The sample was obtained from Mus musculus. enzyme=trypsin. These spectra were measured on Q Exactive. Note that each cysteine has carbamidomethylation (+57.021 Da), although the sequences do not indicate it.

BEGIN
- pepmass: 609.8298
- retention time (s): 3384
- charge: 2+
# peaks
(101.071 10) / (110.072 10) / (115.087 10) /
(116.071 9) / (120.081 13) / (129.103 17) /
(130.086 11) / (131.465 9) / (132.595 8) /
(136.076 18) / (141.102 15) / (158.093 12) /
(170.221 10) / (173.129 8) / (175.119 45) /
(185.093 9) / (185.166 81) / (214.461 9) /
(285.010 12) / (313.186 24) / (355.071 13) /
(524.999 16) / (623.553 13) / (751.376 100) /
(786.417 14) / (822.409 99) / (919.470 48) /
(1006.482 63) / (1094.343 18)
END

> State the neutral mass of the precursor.
The value is 1217.645 Da, the product of (m/z − 1.00728) and 2.

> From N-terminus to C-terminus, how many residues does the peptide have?
Its length is 11 residues.

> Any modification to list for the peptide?
No, nothing to report.

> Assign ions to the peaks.
175.119: y(1) +R | 751.376: y(6) | 822.409: y(7) +A | 919.470: y(8) +P | 1006.482: y(9) +S | 158.093: y(1)-NH3 | 185.166: a(2) | 185.093: SP internal | 120.081: immonium F

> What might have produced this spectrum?
LVSPASFENVR
Confidence: 99%